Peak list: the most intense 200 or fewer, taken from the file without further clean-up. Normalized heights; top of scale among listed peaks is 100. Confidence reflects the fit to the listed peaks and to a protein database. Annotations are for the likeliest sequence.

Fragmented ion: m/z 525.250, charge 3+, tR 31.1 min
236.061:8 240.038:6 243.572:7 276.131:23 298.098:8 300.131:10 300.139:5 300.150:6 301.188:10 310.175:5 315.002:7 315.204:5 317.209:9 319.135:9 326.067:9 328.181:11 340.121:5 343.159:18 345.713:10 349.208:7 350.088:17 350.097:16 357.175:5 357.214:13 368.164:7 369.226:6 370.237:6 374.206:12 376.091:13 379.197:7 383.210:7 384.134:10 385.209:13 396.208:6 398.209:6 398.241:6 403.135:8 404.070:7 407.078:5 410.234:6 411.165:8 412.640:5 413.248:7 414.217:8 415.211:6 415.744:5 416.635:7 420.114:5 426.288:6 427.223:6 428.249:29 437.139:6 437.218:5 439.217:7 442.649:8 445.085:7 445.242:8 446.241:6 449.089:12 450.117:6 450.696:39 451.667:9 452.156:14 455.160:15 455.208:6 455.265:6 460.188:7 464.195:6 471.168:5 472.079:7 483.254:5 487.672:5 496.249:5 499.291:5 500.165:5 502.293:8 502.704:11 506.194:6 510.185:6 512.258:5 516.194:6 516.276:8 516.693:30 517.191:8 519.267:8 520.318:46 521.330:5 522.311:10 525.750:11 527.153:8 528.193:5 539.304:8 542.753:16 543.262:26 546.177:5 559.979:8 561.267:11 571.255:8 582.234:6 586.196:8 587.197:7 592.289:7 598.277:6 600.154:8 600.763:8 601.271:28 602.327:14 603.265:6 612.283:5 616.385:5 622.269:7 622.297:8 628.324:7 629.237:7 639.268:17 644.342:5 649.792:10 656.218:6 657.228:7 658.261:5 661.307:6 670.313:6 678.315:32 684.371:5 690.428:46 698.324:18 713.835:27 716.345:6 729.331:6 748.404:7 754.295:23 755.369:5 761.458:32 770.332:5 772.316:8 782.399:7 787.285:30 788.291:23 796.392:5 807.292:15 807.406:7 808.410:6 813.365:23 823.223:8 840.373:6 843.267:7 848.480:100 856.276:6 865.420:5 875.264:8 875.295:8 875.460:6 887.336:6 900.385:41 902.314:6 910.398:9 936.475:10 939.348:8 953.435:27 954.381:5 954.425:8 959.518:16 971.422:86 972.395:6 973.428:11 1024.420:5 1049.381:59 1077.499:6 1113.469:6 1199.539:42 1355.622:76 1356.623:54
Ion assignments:
y3: 315.20
y5: 561.27
y6: 698.32
y7: 813.37
y8: 900.39
y8++: 450.70
y9: 971.42
y10++: 542.75
y11: 1199.54
y12++: 649.79
y13: 1355.62
y13++: 678.32
y14++: 713.84
b3: 276.13
y5-H2O: 543.26
y9-NH3: 954.38
int MPA: 300.14
int SDH: 340.12
int AGVD: 343.16
int HDM: 384.13
int GVDL: 385.21
y13 13C: 1356.62
Suggested sequence: FAGVDLASDHDMPAK, probability 0.99
Monoisotopic mass: 1572.7242 Da
Matched intensity: 28%
Backbone bonds with an ion: 11 of 14
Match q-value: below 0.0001
Protein match: Phosphohydrolase, MutT/nudix family protein (CCNA_02354, A0A0H3CBV5)
Stretches of unproven order: D11-M12, P13-K15

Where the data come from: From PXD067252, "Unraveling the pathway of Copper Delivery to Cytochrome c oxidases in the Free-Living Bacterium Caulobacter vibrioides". Species of origin: Caulobacter vibrioides NA1000. Sample conditions: strain: NA1000; material: whole cells. The peptides come from proteins digested with trypsin. Data acquired on timsTOF Pro.